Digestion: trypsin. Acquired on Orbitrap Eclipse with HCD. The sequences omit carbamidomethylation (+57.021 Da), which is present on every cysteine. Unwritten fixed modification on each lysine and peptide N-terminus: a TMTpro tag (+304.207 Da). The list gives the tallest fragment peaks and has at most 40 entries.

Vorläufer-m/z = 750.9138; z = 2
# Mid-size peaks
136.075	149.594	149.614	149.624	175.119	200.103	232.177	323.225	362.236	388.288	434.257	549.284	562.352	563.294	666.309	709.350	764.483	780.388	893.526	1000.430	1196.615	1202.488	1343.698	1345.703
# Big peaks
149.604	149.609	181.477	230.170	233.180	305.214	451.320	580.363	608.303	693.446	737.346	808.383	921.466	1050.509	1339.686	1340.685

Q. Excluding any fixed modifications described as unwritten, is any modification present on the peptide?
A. Yes, record deamidation on N3.

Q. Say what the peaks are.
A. 808.383 [b(5)]; 451.320 [y(1)]; 737.346 [b(4)]; 921.466 [b(6)]; 580.363 [y(2)]; 608.303 [b(3)]; 305.214 [intact tag]; 1050.509 [b(7)]; 693.446 [y(3)]; 764.483 [y(4)]; 362.236 [b(1)]; 780.388 [a(5)]; 893.526 [y(5)]; 709.350 [a(4)]; 562.352 [y(2)-18]

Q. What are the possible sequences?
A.
- GMN[+0.9840]EALEK - secure

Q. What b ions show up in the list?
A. b1, b3, b4, b5, b6 and b7.